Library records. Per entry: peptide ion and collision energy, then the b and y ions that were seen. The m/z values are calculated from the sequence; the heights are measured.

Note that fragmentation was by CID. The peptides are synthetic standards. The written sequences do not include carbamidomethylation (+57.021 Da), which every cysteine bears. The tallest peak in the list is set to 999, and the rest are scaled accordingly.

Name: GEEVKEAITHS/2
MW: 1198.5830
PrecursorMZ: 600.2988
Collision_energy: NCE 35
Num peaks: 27
187.071 150 b2
243.109 230 y2
264.642 10 y5^2
316.114 290 b3
329.164 20 y6^2
336.664 20 b6^2
344.156 260 y3
372.182 40 b7^2
393.211 60 y7^2
415.182 190 b4
428.724 40 b8^2
442.745 260 y8^2
457.241 220 y4
479.248 70 b9^2
507.267 539 y9^2
528.278 460 y5
543.277 210 b5
547.777 999 b10^2
571.788 130 y10^2
657.320 450 y6
672.320 160 b6
743.357 170 b7
785.415 609 y7
856.441 460 b8
884.484 300 y8
957.489 559 b9
1013.526 90 y9

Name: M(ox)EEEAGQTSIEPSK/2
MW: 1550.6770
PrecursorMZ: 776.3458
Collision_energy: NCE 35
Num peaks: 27
234.145 30 y2
277.085 110 b2
331.198 899 y3
381.206 30 y7^2
406.128 220 b3
460.240 559 y4
535.170 260 b4
573.324 150 y5
573.786 40 y11^2
606.208 300 b5
638.307 20 y12^2
660.356 400 y6
663.229 100 b6
761.404 569 y7
791.288 110 b7
889.463 150 y8
892.335 260 b8
946.484 999 y9
979.367 90 b9
1017.521 639 y10
1092.451 350 b10
1146.564 470 y11
1221.494 999 b11
1275.606 320 y12
1318.547 20 b12
1404.649 40 y13
1405.579 60 b13

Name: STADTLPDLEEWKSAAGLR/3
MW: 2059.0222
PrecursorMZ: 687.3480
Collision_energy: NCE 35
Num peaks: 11
375.151 30 b4
476.199 30 b5
573.799 10 y10^2
574.331 20 y6
589.283 110 b6
630.341 30 y11^2
736.381 999 y13^2
792.923 240 y14^2
843.446 210 y15^2
900.960 270 y16^2
936.479 549 y17^2

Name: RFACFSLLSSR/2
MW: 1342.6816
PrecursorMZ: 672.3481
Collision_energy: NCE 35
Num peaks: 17
349.183 67 y3
375.214 133 b3
462.267 466 y4
535.245 133 b4
541.776 67 b9^2
575.351 200 y5
585.292 67 b10^2
682.313 133 b5
769.345 266 b6
809.452 200 y7
882.429 733 b7
969.482 266 y8
995.513 799 b8
1040.519 599 y9
1082.545 400 b9
1169.577 533 b10
1187.588 999 y10

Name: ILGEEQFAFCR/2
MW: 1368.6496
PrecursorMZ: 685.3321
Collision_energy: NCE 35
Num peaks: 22
227.175 100 b2
284.197 40 b3
335.150 230 y2
350.665 20 y5^2
413.239 80 b4
479.216 20 y7^2
482.218 589 y3
542.282 60 b5
553.255 460 y4
572.248 220 y9^2
628.790 400 y10^2
670.341 160 b6
700.324 430 y5
817.409 170 b7
828.382 300 y6
888.446 240 b8
957.425 390 y7
1035.515 150 b9
1086.467 60 y8
1143.489 999 y9
1195.545 50 b10
1256.573 20 y10

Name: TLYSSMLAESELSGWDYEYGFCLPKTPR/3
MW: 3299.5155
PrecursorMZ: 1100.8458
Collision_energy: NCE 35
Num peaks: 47
378.202 20 b3
436.245 30 y7^2
465.234 10 b4
501.314 10 y4
509.779 30 y8^2
538.289 50 y9^2
598.367 150 y5
619.821 70 y10^2
683.307 30 b6
684.342 50 y11^2
711.451 60 y6
765.874 100 y12^2
796.391 100 b7
823.388 130 y13^2
867.428 50 b8
871.482 50 y7
916.427 170 y14^2
944.938 989 y15^2
988.454 569 y16^2
996.471 80 b9
1018.550 30 y8
1044.996 430 y17^2
1075.572 50 y9
1083.503 150 b10
1109.517 20 y18^2
1153.033 290 y19^2
1212.545 20 b11
1217.555 619 y20^2
1238.635 60 y10
1253.073 999 y21^2
1309.615 490 y22^2
1325.629 110 b12
1367.678 50 y11
1375.135 220 y23^2
1412.661 90 b13
1418.651 270 y24^2
1462.167 320 y25^2
1464.659 30 b25^2
1469.683 20 b14
1515.183 30 b26^2
1530.741 70 y12
1543.699 350 y26^2
1563.709 30 b27^2
1600.241 20 y27^2
1645.768 10 y13
1655.762 30 b15
1933.852 20 b17

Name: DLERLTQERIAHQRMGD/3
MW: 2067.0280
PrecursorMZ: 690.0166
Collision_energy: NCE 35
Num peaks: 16
514.262 111 b4
542.277 333 y9^2
571.302 999 b9^2
606.266 166 y5
627.346 111 b5
663.362 111 b11^2
670.828 166 y11^2
721.352 222 y12^2
731.892 333 b12^2
743.325 111 y6
777.894 333 y13^2
795.921 222 b13^2
814.362 166 y7
856.452 55 b7
927.447 166 y8
985.495 166 b8

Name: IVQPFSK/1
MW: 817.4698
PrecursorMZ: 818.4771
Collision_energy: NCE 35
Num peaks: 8
234.145 20 y2
341.218 50 b3
381.213 40 y3
478.266 999 y4
585.340 30 b5
606.325 40 y5
672.372 60 b6
705.393 30 y6

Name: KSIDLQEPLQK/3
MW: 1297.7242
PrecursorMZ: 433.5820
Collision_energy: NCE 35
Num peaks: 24
147.113 166 y1
216.134 24 b2
243.158 404 y4^2
275.171 71 y2
279.168 71 b5^2
307.679 95 y5^2
329.218 190 b3
343.198 904 b6^2
371.708 333 y6^2
388.255 190 y3
407.719 714 b7^2
428.250 119 y7^2
444.245 333 b4
456.245 71 b8^2
485.308 999 y4
512.787 48 b9^2
542.306 71 y9^2
557.329 595 b5
576.817 476 b10^2
585.822 119 y10^2
614.351 904 y5
685.388 190 b6
742.409 48 y6
814.430 143 b7

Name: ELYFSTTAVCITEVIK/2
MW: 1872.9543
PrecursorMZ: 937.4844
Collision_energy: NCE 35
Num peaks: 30
359.265 30 y3
406.197 50 b3
481.273 10 y8^2
488.308 200 y4
553.266 50 b4
589.356 190 y5
640.298 30 b5
661.355 10 y12^2
702.440 110 y6
734.889 30 y13^2
741.345 60 b6
816.421 130 y14^2
842.393 70 b7
862.470 999 y7
872.963 50 y15^2
913.430 190 b8
961.539 829 y8
1012.499 240 b9
1032.576 509 y9
1133.623 400 y10
1172.529 30 b10
1234.671 260 y11
1285.613 150 b11
1321.703 420 y12
1386.661 120 b12
1468.772 210 y13
1515.704 30 b13
1614.772 50 b14
1631.835 20 y14
1727.856 100 b15

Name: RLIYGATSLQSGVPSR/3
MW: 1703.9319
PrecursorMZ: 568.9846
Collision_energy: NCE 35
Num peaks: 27
359.204 929 y3
365.696 60 y7^2
383.277 20 b3
388.227 20 b7^2
431.743 30 b8^2
458.272 120 y4
465.754 40 y9^2
488.285 150 b9^2
515.294 450 y5
516.278 120 y10^2
546.340 20 b4
551.796 110 y11^2
552.314 230 b10^2
595.830 280 b11^2
602.326 390 y6
603.361 100 b5
624.341 100 b12^2
661.839 20 y13^2
673.875 799 b13^2
674.398 999 b6
722.401 20 b14^2
730.384 270 y7
765.917 20 b15^2
775.446 50 b7
843.468 20 y8
862.478 80 b8
975.562 80 b9

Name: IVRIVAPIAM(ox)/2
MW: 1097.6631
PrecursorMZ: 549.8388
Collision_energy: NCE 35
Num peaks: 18
166.053 70 y1
237.090 210 y2
350.174 10 y3
369.261 80 b3
431.797 20 b8^2
447.227 869 y4
467.316 70 b9^2
482.345 40 b4
493.297 30 y9^2
518.264 649 y5
581.413 579 b5
617.333 30 y6
652.450 999 b6
730.417 60 y7
749.503 20 b7
862.587 519 b8
886.518 50 y8
933.624 420 b9

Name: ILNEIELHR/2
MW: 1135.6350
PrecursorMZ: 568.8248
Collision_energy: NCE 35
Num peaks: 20
175.119 90 y1
227.175 140 b2
277.656 30 y4^2
312.178 180 y2
334.198 10 y5^2
341.218 130 b3
425.262 310 y3
455.741 839 y7^2
470.261 260 b4
481.769 10 b8^2
512.283 539 y8^2
554.305 709 y4
583.345 60 b5
667.389 649 y5
712.388 100 b6
796.431 350 y6
825.472 50 b7
910.474 999 y7
962.531 180 b8
1023.558 60 y8

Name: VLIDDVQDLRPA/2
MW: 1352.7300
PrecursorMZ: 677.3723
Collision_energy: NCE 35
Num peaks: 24
213.160 40 b2
326.244 30 b3
343.209 320 y3
350.193 20 y6^2
399.727 10 y7^2
441.271 50 b4
456.293 140 y4
457.241 50 y8^2
514.754 40 y9^2
556.298 80 b5
571.320 370 y5
584.322 839 b10^2
627.838 50 y11^2
632.848 60 b11^2
655.366 160 b6
699.378 210 y6
783.425 100 b7
798.447 60 y7
898.452 130 b8
913.474 80 y8
1011.536 270 b9
1028.501 200 y9
1141.585 170 y10
1167.637 999 b10